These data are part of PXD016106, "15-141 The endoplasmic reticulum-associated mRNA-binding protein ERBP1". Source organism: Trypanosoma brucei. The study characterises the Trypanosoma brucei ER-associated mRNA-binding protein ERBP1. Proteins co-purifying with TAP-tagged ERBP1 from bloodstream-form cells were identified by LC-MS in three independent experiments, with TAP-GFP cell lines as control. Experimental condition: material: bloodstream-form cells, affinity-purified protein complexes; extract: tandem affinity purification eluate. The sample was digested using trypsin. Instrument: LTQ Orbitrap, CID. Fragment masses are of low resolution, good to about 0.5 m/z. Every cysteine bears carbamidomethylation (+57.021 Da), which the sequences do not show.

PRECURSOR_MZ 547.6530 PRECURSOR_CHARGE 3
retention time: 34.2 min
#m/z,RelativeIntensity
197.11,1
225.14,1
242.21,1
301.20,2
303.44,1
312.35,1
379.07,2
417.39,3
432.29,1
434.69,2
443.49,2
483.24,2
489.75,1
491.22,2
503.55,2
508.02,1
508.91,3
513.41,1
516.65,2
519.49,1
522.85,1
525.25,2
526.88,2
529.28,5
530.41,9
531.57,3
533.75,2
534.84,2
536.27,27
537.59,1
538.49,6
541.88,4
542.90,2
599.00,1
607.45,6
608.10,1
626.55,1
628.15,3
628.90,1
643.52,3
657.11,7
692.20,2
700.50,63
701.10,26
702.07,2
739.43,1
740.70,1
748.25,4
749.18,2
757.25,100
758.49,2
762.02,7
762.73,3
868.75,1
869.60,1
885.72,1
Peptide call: KLSVEAQQNLLNKR
ID confidence: 99%
Chemical formula: C70H125N23O22
Bonds covered: 7 of 13
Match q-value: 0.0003
From protein: TFIIS N-terminal domain-containing protein (Tb07.22O10.480, Q57XM9)
Location: 228-241
Species: Trypanosoma brucei
Peak identities:
| m/z | ion |
|---|---|
| 417.39 | y3 |
| 530.41 | y4 |
| 531.57 | y4 isotope |
| 541.88 | precursor-H2O³⁺ |
| 607.45 | y10²⁺ |
| 643.52 | y5 |
| 657.11 | y11²⁺ |
| 700.50 | y12²⁺ |
| 757.25 | y13²⁺ |